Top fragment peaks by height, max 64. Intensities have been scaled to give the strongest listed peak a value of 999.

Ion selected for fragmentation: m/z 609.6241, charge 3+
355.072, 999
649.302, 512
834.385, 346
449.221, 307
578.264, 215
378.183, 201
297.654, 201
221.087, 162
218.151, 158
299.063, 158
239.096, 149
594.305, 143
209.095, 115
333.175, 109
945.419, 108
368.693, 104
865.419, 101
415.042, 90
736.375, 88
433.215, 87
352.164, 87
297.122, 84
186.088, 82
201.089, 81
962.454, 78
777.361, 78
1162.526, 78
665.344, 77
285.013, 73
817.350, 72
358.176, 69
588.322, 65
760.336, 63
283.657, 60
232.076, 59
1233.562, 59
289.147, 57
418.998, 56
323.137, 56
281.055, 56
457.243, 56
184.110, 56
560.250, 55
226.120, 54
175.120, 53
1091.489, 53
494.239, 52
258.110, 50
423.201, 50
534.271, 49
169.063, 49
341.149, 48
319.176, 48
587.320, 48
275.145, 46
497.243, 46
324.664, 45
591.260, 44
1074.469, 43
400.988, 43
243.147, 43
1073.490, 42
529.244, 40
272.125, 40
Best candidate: NKDVHAAEQGQAEAC[Carbamidomethyl]AK
Confidence: 0.99
Formula: C73H119N25O28S; Calculated mass: 1825.8377 Da; Precursor error: +7.0 ppm; Bonds covered: 14 of 16; From protein: Sorting nexin (A0A8R2AW52); Residues whose order the peaks leave open: N1-K2, A16-K17
Ion assignments: 186.088 is internal QG | 201.089 is internal AE | 218.151 is y2+ | 226.120 is b2-NH3+ | 232.076 is internal AC[Carbamidomethyl] | 243.147 is b2+ | 258.110 is internal EQ | 272.125 is internal AAE | 297.654 is b5++ | 324.664 is b6-NH3++ | 333.175 is b6++ | 341.149 is b3-NH3+ | 352.164 is internal DVH | 358.176 is b3+ | 368.693 is b7++ | 378.183 is y3+ | 423.201 is internal DVHA | 433.215 is b8++ | 449.221 is y4+ | 457.243 is b4+ | 497.243 is b9++ | 560.250 is y5-H2O+ | 578.264 is y5+ | 594.305 is b5+ | 649.302 is y6+ | 665.344 is b6+ | 736.375 is b7+ | 760.336 is y7-NH3+ | 777.361 is y7+ | 817.350 is y8-NH3+ | 834.385 is y8+ | 865.419 is b8+ | 945.419 is y9-NH3+ | 962.454 is y9+ | 1074.469 is y10-NH3+ | 1091.489 is y10+ | 1162.526 is y11+ | 1233.562 is y12+

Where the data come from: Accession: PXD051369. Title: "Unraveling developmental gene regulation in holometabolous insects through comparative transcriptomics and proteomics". Source species: Bombyx mori. Recorded for this sample: material: whole animal; time: egg, freshly laid (white); stage: egg. Digestion protease: trypsin. Acquisition details: instrument Orbitrap Exploris 480, fragmentation HCD.